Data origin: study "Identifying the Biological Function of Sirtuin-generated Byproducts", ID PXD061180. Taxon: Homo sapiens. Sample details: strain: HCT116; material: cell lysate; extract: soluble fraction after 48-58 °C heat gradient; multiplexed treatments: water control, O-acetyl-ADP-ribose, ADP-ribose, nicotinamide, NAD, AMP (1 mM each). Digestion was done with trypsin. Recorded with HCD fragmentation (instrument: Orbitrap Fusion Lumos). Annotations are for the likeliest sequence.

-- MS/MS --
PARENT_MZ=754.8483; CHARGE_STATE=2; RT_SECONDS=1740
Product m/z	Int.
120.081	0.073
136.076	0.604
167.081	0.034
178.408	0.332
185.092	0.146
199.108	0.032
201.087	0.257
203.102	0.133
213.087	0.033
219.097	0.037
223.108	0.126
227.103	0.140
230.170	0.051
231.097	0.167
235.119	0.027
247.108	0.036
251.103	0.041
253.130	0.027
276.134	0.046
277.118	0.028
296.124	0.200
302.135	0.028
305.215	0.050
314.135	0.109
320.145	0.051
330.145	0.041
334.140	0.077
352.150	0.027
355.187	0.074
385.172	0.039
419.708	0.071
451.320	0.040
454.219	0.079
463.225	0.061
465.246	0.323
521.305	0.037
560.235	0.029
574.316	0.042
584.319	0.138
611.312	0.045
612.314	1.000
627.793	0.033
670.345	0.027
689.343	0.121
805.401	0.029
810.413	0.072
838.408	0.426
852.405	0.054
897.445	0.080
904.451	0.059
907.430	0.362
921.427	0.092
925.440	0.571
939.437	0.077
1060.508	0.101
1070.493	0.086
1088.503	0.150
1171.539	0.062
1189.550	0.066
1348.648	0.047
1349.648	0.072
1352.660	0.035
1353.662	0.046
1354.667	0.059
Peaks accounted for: 219.097 (y2 +EA), 320.145 (y3 +T), 465.246 (b1 +(+304.21)-C(+57.02)), 612.314 (b2 +F), 838.408 (b4 +PE), 925.440 (b5 +S), 1088.503 (b6 +Y), 1189.550 (b7 +T), 201.087 (y2-H2O), 302.135 (y3-H2O), 907.430 (b5-H2O), 1070.493 (b6-H2O), 1171.539 (b7-H2O), 584.319 (a2), 810.413 (a4), 897.445 (a5), 1060.508 (a6), 185.092 (TT-H2O internal), 199.108 (PE-CO internal), 203.102 (TT internal), 213.087 (TE-H2O internal), 223.108 (SY-CO internal), 227.103 (PE internal), 231.097 (TE internal), 251.103 (SY internal), 296.124 (PES-H2O internal), 314.135 (PES internal), 334.140 (SYT-H2O internal), 352.150 (SYT internal), 120.081 (imm. F), 136.076 (imm. Y), 305.215 (cleaved tag)
Possible identities:
  (+304.21)-C(+57.02)FPESYTTEA | 99%
PTMs: a TMTpro tag on the N-terminus and carbamidomethylation on C1 | Formula: C60[13C]7H98N12[15N]2O23S | Calculated mass: 1507.6826 Da | Error: -0.3 ppm | Matched intensity: 75% | Backbone bonds with an ion: 7 of 9 | Organism: Homo sapiens | Observed mass: 1507.682 Da | Peptide ends: one end was not made by the enzyme | Order taken from the database: P3-E4, E9-A10